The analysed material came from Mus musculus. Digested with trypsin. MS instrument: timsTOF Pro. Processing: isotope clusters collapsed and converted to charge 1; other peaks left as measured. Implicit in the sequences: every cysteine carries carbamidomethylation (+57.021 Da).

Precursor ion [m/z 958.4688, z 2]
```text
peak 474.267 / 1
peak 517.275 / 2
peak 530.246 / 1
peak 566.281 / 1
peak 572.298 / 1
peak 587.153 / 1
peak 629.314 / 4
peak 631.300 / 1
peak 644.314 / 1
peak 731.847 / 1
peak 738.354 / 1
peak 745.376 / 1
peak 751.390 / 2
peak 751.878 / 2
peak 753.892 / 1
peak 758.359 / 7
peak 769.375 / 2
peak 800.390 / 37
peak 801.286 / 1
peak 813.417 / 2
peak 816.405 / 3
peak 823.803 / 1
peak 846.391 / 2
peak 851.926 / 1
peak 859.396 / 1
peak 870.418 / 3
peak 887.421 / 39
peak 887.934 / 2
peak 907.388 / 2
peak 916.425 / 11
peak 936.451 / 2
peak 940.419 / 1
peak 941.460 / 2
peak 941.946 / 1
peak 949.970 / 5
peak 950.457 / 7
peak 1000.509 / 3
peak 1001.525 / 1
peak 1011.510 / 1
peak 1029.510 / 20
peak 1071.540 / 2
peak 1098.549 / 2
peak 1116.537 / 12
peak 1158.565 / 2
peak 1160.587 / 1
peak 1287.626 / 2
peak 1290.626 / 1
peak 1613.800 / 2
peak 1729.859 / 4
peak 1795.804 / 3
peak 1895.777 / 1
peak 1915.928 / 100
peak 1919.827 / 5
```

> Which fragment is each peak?
1915.928 is parent | 887.421 is y8 | 800.390 is y7 | 1029.510 is b9 | 1116.537 is b10 | 916.425 is b8 | 758.359 is b6 | 949.970 is parent-NH3 2+ | 1729.859 is y15 | 629.314 is b5 | 1000.509 is y9 | 517.275 is y4 | 1071.540 is y10 | 1158.565 is y11 | 751.390 is y13 2+ | 1098.549 is b10-H2O | 1287.626 is y12 | 1011.510 is b9-H2O | 644.314 is y12 2+

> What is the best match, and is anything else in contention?
DAVEK(+86.04)ESALSPGEDVQR [good, 90%]

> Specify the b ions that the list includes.
b5, b6, b8, b9 and b10.